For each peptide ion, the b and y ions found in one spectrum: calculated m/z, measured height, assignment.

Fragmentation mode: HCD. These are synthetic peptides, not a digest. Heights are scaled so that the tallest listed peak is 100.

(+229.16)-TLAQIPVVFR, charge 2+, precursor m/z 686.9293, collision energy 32
'175.119','34' = y1
'322.187','6' = y2
'331.218','33' = b1
'421.256','3' = y3
'444.302','27' = b2
'515.339','22' = b3
'520.324','2' = y4
'617.377','40' = y5
'643.398','62' = b4
'730.461','18' = y6
'756.482','100' = b5
'853.534','3' = b6
'858.520','27' = y7
'929.557','47' = y8
'952.603','28' = b7
'1042.641','53' = y9
'1051.671','19' = b8
'1198.740','13' = b9

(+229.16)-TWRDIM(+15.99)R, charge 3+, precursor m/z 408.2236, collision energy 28
'175.119','36' = y1
'218.123','1' = y3^2+
'275.636','2' = y4^2+
'322.154','10' = y2
'331.218','14' = b1
'337.203','32' = b3^2+
'394.716','100' = b4^2+
'435.238','15' = y3
'446.727','4' = y6^2+
'451.258','29' = b5^2+
'517.297','16' = b2
'524.776','30' = b6^2+
'550.265','10' = y4

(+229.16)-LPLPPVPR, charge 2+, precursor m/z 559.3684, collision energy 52
'175.119','38' = y1
'234.650','1' = y4^2+
'272.172','56' = y2
'283.176','8' = y5^2+
'343.254','93' = b1
'371.240','3' = y3
'440.307','26' = b2
'468.293','22' = y4
'553.391','100' = b3
'565.346','38' = y5
'650.444','1' = b4
'678.430','3' = y6
'775.482','20' = y7